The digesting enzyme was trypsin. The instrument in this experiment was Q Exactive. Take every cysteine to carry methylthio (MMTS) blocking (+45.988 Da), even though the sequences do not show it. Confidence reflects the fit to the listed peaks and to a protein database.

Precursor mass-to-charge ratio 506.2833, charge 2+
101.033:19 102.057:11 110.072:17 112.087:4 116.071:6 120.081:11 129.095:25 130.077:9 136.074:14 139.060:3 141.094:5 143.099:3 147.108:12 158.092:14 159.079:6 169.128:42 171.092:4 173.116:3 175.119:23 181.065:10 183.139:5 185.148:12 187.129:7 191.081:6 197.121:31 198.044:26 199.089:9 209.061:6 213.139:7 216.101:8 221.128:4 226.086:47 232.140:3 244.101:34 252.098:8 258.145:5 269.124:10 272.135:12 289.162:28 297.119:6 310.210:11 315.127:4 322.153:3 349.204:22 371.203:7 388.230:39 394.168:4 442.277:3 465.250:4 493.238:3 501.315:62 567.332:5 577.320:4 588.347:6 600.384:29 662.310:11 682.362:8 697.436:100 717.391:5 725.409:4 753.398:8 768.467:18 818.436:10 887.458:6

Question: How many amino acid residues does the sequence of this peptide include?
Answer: A total of 10 residues.

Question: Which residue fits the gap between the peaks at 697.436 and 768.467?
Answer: Spacing 71.031 -> alanine (A), residue mass 71.037.

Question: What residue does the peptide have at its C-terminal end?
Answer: Arginine (R).

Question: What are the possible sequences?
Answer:
  ENAPVIVGGR (99%)

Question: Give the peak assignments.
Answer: 112.087 -> imm(R-NH3), 158.092 -> y_1-NH3, 175.119 -> y_1, 232.140 -> y_2, 272.135 -> y_3-NH3, 289.162 -> y_3, 297.119 -> b_3-H2O, 315.127 -> b_3, 371.203 -> y_4-NH3, 388.230 -> y_4, 394.168 -> b_4-H2O, 493.238 -> b_5-H2O, 501.315 -> y_5, 600.384 -> y_6, 697.436 -> y_7, 768.467 -> y_8

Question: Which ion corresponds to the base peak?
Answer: Assignment for m/z 697.436: y_7, i.e. the last 7 residues (PVIVGGR), charge 1+.

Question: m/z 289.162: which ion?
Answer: Peak m/z 289.162 -> y_3: the last 3 residues (GGR), charge 1+.

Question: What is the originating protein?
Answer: Pyruvate:ferredoxin (Flavodoxin) oxidoreductase (GFG18_03360, A0A6C7WNV7), residues 352 to 361; it is shared, with other genes numbering 3.

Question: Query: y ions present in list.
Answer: y1, y2, y3, y4, y5, y6, y7 and y8.